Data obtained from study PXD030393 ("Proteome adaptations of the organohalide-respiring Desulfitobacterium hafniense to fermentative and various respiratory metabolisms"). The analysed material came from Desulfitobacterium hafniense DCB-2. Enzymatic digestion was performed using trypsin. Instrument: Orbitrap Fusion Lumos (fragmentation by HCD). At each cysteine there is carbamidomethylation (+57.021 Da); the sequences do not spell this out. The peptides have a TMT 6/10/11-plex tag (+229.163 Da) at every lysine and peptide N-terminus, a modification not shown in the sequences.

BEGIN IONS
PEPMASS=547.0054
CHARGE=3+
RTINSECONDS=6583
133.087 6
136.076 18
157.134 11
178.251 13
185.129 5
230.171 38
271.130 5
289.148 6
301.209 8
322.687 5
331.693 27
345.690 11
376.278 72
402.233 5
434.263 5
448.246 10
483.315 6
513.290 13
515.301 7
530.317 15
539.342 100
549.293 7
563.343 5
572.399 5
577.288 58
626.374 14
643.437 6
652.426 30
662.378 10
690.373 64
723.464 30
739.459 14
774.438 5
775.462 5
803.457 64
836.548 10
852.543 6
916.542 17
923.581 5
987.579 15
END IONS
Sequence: AM[Oxidation]EIILAIYK, 0.99
Molecular formula: C71[13C]8H133N13[15N]2O19S | Calculated mass: 1637.9832 Da | Protein match: Oxidoreductase domain protein (Dhaf_4503, B8FWK6) | Protein positions: 322-331 | Taxon: Desulfitobacterium hafniense | Observed mass: 1637.994 Da
Assigned peaks: 136.076 is Y immonium, 157.134 is internal-LA-CO, 185.129 is internal-LA, 230.171 is intact tag, 301.209 is b1, 376.278 is y1, 448.246 is b2, 513.290 is b3-CH4SO, 539.342 is y2, 549.293 is a3, 577.288 is b3, 626.374 is b4-CH4SO, 652.426 is y3, 662.378 is a4, 690.373 is b4, 723.464 is y4, 739.459 is b5-CH4SO, 775.462 is a5, 803.457 is b5, 836.548 is y5, 852.543 is b6-CH4SO, 916.542 is b6, 923.581 is b7-CH4SO, 987.579 is b7